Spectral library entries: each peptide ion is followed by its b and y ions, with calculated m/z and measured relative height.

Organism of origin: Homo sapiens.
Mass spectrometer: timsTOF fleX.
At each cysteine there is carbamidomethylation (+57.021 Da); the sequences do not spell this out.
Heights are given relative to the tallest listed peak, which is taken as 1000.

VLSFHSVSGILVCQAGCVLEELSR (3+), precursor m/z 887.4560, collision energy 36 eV
760.8634 ... 913 (y13 2+)
817.4055 ... 797 (y14 2+)
828.4323 ... 580 (b16 2+)
957.9819 ... 681 (b18 2+)
1005.5034 ... 478 (y8)
1014.5239 ... 348 (b19 2+)
1027.5571 ... 159 (b10)
1062.5248 ... 493 (y9)
1133.5619 ... 1000 (y10)
1140.6411 ... 333 (b11)

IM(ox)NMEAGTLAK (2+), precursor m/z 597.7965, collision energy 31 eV
706.2899 ... 597 (b6)
864.3590 ... 903 (b8)
934.4662 ... 936 (y9)
977.4431 ... 339 (b9)
1048.4802 ... 1000 (b10)
1081.5016 ... 484 (y10)

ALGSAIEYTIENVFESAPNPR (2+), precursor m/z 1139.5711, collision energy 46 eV
805.4091 ... 203 (b8)
906.4567 ... 864 (b9)
917.4476 ... 763 (y8)
1016.5160 ... 763 (y9)
1019.5408 ... 1000 (b10)
1130.5588 ... 610 (y10)
1148.5834 ... 169 (b11)

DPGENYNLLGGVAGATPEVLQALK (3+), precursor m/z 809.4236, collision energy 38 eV
897.5404 ... 924 (y8)
903.3843 ... 651 (b8)
998.5881 ... 833 (y9)
1016.4683 ... 1000 (b9)
1069.6252 ... 803 (y10)
1073.4899 ... 333 (b10)
1126.6466 ... 803 (y11)
1130.5112 ... 394 (b11)
1296.7522 ... 909 (y13)
1357.6383 ... 833 (b14)

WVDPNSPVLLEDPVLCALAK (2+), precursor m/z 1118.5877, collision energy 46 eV
699.3097 ... 50 (b6)
796.3624 ... 387 (b7)
871.5070 ... 50 (y8)
895.4308 ... 261 (b8)
986.5339 ... 759 (y9)
1008.5149 ... 1000 (b9)
1115.5765 ... 352 (y10)
1121.5990 ... 307 (b10)
1228.6606 ... 111 (y11)
1250.6416 ... 251 (b11)

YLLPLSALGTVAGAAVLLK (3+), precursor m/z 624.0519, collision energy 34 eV
692.4321 ... 1000 (y15 2+)
871.5287 ... 735 (b8)
928.5502 ... 449 (b9)
942.5983 ... 224 (y10)
999.6197 ... 490 (y11)
1029.5979 ... 490 (b10)

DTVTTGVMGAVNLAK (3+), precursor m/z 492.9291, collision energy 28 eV
674.3356 ... 623 (b7)
803.4444 ... 189 (y8)
902.5128 ... 812 (y9)
959.5342 ... 1000 (y10)
1060.5819 ... 906 (y11)

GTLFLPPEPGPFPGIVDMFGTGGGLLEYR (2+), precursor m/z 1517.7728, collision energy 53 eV
855.4611 ... 880 (b8)
864.4574 ... 540 (y8)
965.5051 ... 1000 (y9)
1022.5266 ... 540 (y10)
1169.5950 ... 780 (y11)
1253.6565 ... 860 (b12)
1520.8148 ... 700 (b15)

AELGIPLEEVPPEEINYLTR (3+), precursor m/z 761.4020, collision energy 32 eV
823.4560 ... 145 (b8)
899.9647 ... 739 (y15 2+)
908.4836 ... 449 (y7)
952.4986 ... 841 (b9)
956.5068 ... 522 (y16 2+)
985.0175 ... 1000 (y17 2+)
1037.5262 ... 145 (y8)
1041.5596 ... 681 (y18 2+)
1051.5670 ... 478 (b10)
1134.5790 ... 333 (y9)
1148.6198 ... 623 (b11)
1231.6317 ... 652 (y10)

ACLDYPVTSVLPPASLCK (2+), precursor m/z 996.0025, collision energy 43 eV
885.4863 ... 222 (y8)
920.4182 ... 796 (b8)
984.5547 ... 1000 (y9)
1007.4503 ... 833 (b9)
1071.5867 ... 722 (y10)
1106.5187 ... 778 (b10)
1172.6344 ... 481 (y11)